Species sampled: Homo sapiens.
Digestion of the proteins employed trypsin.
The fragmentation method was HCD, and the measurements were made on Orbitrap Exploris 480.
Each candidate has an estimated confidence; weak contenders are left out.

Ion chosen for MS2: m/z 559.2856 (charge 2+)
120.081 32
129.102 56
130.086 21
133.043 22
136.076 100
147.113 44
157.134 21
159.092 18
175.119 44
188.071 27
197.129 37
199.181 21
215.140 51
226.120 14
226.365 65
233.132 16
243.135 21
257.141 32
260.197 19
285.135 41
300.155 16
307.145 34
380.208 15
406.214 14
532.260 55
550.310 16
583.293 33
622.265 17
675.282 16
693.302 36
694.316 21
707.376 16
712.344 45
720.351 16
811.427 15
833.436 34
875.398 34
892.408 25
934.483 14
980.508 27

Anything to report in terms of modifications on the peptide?
Yes. Modification(s): carbamidomethylation on C7.

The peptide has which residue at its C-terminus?
The residue is lysine (K).

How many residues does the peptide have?
It has 8 residues.

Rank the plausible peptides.
HFLWQVC(+57.02)K (0.99)

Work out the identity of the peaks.
* 120.081 = immonium F
* 129.102 = y1-H2O
* 130.086 = y1-NH3
* 133.043 = immonium C(cam)
* 147.113 = y1
* 159.092 = immonium W
* 257.141 = a2
* 285.135 = b2
* 307.145 = y2
* 380.208 = b3-H2O
* 406.214 = y3
* 720.351 = y5
* 811.427 = b6
* 833.436 = y6
* 980.508 = y7

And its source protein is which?
Probable E3 ubiquitin-protein ligase HECTD4 (HECTD4, Q9Y4D8), residues 3653 to 3660.

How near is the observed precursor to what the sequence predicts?
With a calculated m/z of 559.2842, the error comes to +2.5 ppm.

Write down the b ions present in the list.
b2 and b6.